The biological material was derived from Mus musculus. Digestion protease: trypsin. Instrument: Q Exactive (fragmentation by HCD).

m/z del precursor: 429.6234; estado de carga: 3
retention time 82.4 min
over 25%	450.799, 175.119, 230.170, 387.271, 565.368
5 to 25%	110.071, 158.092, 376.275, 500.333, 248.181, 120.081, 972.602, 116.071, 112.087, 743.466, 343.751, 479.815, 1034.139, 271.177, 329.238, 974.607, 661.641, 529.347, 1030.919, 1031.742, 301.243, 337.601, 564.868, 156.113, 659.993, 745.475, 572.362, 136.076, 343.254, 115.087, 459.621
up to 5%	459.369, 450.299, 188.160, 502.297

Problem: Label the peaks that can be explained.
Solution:
| m/z | ion |
|---|---|
| 450.799 | b4^2+ |
| 175.119 | y1 |
| 230.170 | intact tag |
| 387.271 | y3 |
| 158.092 | y1-NH3 |
| 500.333 | b5^2+ |
| 112.087 | imm. R-NH3 |
| 343.751 | b2^2+ |
| 479.815 | y6^2+ |
| 271.177 | y2-NH3 |
| 329.238 | b1 |
| 301.243 | a1 |
| 572.362 | int(K[+229.1629]VD) |
| 502.297 | y4 |

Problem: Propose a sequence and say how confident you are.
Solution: [+229.1629]-VK[+229.1629]VDVLR
Confidence: 99%

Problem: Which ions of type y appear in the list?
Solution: y1, y3, y4 and y6.

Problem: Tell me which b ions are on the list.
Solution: b1, b2, b4 and b5.

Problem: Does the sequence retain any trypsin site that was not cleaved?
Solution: The missed-cleavage count is 1, with no cut after K2.

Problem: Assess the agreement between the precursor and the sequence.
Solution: Calculation gives m/z 429.6235, hence an error of -0.3 ppm.